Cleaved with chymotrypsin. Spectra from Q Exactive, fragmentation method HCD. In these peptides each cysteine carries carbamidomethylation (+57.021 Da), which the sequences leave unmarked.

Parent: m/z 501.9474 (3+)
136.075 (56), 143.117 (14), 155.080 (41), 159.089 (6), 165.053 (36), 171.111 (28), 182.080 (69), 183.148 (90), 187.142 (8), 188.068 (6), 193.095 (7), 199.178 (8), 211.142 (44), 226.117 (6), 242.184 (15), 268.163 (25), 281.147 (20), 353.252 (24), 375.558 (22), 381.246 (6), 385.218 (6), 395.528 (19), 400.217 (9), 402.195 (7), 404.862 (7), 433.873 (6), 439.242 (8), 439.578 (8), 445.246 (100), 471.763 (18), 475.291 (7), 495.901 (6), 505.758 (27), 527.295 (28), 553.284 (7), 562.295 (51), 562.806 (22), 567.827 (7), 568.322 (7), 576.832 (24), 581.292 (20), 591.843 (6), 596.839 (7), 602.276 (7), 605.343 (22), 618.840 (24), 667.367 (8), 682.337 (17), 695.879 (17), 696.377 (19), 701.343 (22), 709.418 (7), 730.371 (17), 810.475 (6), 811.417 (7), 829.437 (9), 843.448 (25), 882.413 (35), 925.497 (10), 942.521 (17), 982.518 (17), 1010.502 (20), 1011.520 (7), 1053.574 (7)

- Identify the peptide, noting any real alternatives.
  LGPIIKAETGDKVY, probability 0.99

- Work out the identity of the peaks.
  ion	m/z
y12+++	445.246
y1+	182.080
Imm-Y	136.075
y10++	562.295
y8+	882.413
b2+	171.111
y9++	505.758
b3+	268.163
y11++	618.840
a4+	353.252
y5+	581.292
y2+	281.147
y9+	1010.502
y13++ isotope	696.377
y6+	682.337
y13++	695.879
a2+	143.117
int GDKV	400.217
y12++	667.367
y10-H2O++	553.284
int TGDK	402.195
b4+	381.246